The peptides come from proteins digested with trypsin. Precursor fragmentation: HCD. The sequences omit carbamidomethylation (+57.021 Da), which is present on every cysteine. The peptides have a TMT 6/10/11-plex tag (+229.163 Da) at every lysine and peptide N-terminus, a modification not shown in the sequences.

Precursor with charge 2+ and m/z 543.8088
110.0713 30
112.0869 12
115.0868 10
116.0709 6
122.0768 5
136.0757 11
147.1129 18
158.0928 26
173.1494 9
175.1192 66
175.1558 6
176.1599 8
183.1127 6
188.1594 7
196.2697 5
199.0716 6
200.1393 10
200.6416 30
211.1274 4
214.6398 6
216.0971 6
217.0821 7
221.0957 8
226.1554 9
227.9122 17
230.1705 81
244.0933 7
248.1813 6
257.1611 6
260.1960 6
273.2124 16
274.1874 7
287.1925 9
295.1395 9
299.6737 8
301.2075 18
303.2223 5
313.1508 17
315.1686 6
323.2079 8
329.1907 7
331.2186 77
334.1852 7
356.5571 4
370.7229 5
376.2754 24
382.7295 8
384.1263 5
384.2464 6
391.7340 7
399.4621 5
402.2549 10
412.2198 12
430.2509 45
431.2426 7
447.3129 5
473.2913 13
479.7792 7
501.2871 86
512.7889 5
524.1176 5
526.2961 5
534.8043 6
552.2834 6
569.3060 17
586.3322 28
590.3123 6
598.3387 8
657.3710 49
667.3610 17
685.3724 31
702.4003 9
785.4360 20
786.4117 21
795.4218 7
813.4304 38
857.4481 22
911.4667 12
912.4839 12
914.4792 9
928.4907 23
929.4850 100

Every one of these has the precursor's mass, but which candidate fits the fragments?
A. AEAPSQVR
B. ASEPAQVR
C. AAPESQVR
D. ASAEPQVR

Chosen: A (AEAPSQVR). Matched b and y ions stand at 12 for A, 8 for B, 8 for C and 7 for D.

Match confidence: confident, 99%
Ions assigned: Imm-R-NH3 112.0869; y1-NH3 158.0928; y1 175.1192; int SQ 216.0971; intact tag 230.1705; y2-NH3 257.1611; a1 273.2124; y2 274.1874; int PSQ-H2O 295.1395; b1 301.2075; int PSQ 313.1508; int SQV 315.1686; y6^2+ 329.1907; a2 402.2549; int PSQV 412.2198; b2 430.2509; a3 473.2913; b3 501.2871; p-H2O^2+ 534.8043; y5-NH3 569.3060; y5 586.3322; b4 598.3387; y6 657.3710; b5-H2O 667.3610; b5 685.3724; a6 785.4360; y7 786.4117; b6-H2O 795.4218; b6 813.4304